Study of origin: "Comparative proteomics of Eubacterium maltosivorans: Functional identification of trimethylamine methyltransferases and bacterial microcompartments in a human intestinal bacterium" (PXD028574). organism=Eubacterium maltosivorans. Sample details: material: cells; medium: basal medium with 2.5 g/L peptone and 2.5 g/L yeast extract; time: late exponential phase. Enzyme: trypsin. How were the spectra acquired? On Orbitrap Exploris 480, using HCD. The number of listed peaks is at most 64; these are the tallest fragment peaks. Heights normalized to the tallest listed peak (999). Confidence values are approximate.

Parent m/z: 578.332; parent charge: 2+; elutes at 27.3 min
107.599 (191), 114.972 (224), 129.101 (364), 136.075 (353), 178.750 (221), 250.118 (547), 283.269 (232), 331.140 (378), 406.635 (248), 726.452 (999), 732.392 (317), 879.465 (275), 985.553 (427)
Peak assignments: 726.452 = y6; 985.553 = y9 +CGV; 331.140 = b4
Proposed sequence: VACGVPIEIVR [0.90]
Modifications: none | Intensity explained: 38% | Bonds covered: 3 of 10 | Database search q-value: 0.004 | Source protein: Sugar ABC transporter substrate-binding protein (CPZ25_011940, A0A4V1GM45) | Protein positions: 114-124 | Precursor neutral mass: 1154.649 Da | Order not shown by the fragments: V1-A2, C3-G4, P6-R11